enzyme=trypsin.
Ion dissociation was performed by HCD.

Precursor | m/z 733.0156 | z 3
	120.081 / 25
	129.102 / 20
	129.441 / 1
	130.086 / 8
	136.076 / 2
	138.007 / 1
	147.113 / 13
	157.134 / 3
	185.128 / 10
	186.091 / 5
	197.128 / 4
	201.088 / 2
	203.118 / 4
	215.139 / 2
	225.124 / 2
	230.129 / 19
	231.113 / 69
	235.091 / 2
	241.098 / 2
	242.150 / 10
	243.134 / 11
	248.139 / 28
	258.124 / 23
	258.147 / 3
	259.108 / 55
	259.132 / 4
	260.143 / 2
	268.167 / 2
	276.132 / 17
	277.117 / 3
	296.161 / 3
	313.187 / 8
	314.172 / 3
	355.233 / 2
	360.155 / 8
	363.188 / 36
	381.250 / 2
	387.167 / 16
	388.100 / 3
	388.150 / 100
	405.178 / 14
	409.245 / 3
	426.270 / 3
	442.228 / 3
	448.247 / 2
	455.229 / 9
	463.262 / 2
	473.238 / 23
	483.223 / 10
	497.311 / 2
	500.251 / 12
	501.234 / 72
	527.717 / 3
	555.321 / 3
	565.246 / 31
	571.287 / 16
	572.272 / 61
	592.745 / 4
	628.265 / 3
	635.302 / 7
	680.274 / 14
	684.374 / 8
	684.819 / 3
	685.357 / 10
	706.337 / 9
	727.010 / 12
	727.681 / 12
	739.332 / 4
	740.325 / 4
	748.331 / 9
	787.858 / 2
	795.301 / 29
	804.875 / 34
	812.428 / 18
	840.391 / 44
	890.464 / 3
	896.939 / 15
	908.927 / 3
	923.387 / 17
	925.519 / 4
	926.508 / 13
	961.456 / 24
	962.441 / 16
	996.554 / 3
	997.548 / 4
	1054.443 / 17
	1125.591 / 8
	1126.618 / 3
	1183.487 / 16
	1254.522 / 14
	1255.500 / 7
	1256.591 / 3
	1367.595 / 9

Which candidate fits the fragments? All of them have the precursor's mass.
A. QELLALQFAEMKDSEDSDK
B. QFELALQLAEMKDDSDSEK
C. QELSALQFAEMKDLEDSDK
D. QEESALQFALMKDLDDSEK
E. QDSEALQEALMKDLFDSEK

(B)

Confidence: firm, 99%
Explained peaks: y1+ (147.113), y3+ (363.188), y5+ (565.246), y6+ (680.274), y7+ (795.301), y8+ (923.387), y9+ (1054.443), y9++ (527.717), y10+ (1183.487), y11+ (1254.522), y12+ (1367.595), y13++ (748.331), y14++ (804.875), y15++ (840.391), y16++ (896.939), b2+ (276.132), b3+ (405.178), b17++ (961.456), y1-H2O+ (129.102), y1-NH3+ (130.086), y2-H2O+ (258.147), y2-NH3+ (259.132), y13-H2O++ (739.332), b2-H2O+ (258.124), b2-NH3+ (259.108), b3-H2O+ (387.167), b3-NH3+ (388.150), b4-H2O+ (500.251), b4-NH3+ (501.234), b5-H2O+ (571.287), b5-NH3+ (572.272), b6-H2O+ (684.374), b6-NH3+ (685.357), b7-H2O+ (812.428), b8-H2O+ (925.519), b8-NH3+ (926.508), b9-H2O+ (996.554), b9-NH3+ (997.548), b10-H2O+ (1125.591), b16-H2O++ (908.927), a2+ (248.139), p-H2O+++ (727.010), int. LA-CO (157.134), int. LA (185.128), int. AE (201.088), int. EL-CO (215.139), int. EL-H2O (225.124), int. LQ (242.150), int. EL (243.134), int. MK (260.143), int. FE (277.117), int. ELA-H2O (296.161), int. ALQ (313.187), int. ELA (314.172), int. LQL (355.233), int. LALQ (426.270), int. QLAE (442.228), imm F (120.081)